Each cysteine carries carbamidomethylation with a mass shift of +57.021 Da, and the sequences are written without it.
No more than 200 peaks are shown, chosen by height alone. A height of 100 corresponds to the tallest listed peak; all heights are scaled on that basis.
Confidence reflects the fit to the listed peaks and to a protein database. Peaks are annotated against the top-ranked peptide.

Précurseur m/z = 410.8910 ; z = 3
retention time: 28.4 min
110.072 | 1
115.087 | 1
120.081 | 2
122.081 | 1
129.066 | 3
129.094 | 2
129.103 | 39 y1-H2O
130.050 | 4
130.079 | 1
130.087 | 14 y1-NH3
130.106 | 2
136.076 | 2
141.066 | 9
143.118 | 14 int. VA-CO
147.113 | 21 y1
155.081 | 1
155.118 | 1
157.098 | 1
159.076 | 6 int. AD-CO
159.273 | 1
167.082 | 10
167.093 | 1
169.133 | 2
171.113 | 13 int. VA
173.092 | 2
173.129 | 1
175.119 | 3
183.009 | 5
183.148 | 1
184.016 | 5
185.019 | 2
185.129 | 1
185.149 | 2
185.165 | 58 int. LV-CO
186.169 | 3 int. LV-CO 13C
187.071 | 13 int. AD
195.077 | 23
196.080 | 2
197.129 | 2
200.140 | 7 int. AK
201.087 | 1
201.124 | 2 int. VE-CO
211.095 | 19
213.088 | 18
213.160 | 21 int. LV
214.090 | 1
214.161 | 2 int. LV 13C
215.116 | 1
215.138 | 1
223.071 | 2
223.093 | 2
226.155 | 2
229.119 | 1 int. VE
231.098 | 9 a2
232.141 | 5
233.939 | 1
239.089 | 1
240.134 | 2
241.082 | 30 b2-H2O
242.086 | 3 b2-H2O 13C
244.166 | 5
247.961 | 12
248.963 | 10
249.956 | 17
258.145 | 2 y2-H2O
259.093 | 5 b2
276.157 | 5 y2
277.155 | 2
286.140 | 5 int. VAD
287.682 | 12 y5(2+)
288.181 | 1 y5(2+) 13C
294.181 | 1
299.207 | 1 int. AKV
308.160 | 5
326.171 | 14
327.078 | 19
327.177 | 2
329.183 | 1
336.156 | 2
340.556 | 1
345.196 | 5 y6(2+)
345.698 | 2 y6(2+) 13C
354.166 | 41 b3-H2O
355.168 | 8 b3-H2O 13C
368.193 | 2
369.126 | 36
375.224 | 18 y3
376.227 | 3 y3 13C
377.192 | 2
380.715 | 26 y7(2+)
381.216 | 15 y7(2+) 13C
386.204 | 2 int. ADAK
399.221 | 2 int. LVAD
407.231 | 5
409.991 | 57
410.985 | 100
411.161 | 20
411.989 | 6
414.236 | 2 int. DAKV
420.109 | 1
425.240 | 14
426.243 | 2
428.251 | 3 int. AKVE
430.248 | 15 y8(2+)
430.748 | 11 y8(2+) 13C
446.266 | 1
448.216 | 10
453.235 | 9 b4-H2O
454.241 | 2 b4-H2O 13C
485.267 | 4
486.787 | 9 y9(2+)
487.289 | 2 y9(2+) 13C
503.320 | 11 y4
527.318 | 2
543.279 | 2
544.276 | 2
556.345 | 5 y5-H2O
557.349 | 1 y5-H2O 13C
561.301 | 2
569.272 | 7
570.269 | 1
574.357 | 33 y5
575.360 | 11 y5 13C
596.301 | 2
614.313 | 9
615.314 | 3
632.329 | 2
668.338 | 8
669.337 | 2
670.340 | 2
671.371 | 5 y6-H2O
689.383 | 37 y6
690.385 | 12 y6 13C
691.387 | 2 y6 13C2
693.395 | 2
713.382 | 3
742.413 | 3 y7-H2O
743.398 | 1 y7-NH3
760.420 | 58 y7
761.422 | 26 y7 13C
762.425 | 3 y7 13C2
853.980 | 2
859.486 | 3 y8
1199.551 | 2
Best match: EELVADAKVEK (secure)
Elemental formula: C53H91N13O20
Monoisotopic mass: 1229.6503 Da
Precursor mass error: +0.7 ppm
Bonds covered: 9 of 10
Protein match: Neurofilament medium polypeptide (NEFM, P07197)
Species: Homo sapiens
Precursor neutral mass: 1229.651 Da

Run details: Source species: Homo sapiens. Digestion protease: trypsin. Dissociation method: HCD.